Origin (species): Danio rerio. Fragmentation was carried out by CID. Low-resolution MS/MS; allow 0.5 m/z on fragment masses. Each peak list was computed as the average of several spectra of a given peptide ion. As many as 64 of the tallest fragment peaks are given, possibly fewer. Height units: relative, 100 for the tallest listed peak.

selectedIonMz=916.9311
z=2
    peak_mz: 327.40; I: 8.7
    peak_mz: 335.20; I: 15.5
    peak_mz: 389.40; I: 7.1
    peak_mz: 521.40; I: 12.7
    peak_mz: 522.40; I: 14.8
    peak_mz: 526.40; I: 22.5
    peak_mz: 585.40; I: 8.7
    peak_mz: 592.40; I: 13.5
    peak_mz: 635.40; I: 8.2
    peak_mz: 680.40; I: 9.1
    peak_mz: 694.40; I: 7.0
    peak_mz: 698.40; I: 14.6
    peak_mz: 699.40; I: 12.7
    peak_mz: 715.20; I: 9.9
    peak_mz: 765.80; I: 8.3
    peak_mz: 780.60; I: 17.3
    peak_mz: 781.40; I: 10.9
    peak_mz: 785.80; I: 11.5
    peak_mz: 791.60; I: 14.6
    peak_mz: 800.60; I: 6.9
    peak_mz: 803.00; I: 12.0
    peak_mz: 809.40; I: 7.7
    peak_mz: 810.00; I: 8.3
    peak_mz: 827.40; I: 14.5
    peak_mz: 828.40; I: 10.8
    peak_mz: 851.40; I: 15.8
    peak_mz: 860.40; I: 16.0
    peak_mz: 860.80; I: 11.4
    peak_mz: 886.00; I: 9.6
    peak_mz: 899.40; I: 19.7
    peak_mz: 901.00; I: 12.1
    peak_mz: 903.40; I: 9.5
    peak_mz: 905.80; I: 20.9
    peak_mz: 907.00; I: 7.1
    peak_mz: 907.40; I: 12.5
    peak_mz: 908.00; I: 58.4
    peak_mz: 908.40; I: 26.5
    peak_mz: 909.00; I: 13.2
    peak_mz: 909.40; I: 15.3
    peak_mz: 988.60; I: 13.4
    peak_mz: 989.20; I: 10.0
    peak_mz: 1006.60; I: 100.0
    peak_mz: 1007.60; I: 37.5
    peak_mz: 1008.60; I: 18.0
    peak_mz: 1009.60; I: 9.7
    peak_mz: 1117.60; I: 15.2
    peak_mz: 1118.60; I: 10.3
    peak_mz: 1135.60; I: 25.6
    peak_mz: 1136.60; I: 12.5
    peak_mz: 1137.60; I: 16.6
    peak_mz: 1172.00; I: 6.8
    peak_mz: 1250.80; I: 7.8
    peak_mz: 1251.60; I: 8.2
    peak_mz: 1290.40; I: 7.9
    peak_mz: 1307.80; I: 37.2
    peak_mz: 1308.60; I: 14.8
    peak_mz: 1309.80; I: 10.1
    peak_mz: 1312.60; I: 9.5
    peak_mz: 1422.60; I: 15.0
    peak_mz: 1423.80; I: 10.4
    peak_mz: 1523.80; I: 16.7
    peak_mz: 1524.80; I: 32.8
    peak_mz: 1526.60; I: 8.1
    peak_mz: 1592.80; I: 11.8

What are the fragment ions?
335.20 is y3, 521.40 is y4, 592.40 is y5, 780.60 is y7, 1006.60 is y9, 1135.60 is y10, 1250.80 is y11, 1307.80 is y12, 1422.60 is y13, 1523.80 is y14, 860.40 is y16++, 526.40 is b5, 698.40 is b7, 827.40 is b8, 1312.60 is b13, 988.60 is y9-H2O, 1117.60 is y10-H2O, 1290.40 is y12-NH3, 680.40 is b7-H2O, 809.40 is b8-H2O, 908.00 is p-H2O++, 781.40 is y7 M+1, 1007.60 is y9 M+1, 1118.60 is y10-H2O M+1, 1136.60 is y10 M+1

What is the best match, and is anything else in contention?
1) LPVTDGDEPESTAWSTK - very strong

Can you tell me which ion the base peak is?
The ion observed at m/z 1006.60 is y9. It represents the last 9 residues (PESTAWSTK), charge 1+.

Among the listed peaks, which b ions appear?
b5, b7, b8 and b13.

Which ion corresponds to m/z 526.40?
The ion observed at m/z 526.40 is b5. It represents the first 5 residues (LPVTD), charge 1+.